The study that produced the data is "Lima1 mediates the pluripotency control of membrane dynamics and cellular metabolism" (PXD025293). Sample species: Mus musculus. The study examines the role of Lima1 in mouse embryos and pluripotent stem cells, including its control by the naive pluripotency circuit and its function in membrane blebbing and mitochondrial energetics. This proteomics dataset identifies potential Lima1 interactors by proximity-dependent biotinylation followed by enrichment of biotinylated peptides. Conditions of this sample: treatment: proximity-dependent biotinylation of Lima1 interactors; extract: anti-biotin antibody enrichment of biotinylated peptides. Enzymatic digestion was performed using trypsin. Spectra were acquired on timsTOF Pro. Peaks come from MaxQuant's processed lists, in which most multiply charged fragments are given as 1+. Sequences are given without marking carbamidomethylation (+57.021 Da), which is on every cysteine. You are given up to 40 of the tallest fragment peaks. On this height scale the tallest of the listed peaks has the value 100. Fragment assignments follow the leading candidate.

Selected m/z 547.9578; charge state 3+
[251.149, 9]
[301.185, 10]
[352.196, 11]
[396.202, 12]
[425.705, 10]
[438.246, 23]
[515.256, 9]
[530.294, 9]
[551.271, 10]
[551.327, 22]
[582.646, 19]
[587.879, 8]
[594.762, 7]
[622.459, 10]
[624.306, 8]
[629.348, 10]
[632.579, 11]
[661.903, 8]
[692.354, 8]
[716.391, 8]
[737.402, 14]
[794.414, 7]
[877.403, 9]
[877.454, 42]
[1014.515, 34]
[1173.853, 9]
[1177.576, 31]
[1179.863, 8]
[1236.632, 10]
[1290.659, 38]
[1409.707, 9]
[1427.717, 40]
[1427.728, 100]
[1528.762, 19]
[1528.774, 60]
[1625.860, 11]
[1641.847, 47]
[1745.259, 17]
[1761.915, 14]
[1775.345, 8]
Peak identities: 301.185 [y3 +GPK], 438.246 [y4 +H], 551.327 [y5 +I], 877.454 [y7 +YY], 1014.515 [y8 +H], 1177.576 [y9 +Y], 1290.659 [y10 +I], 1427.717 [y11 +H], 1528.774 [y12 +T], 352.196 [b3 +LTH], 1641.847 [precursor], 251.149 [int HI], 515.256 [int THIY], 551.271 [int HIYH]
Peptide: LTHIYHYYIHGPK
Probability: 99%
Formula: C80H112N20O18
Calculated monoisotopic mass: 1640.8463 Da
Intensity explained: 51%
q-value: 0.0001
Species: Mus musculus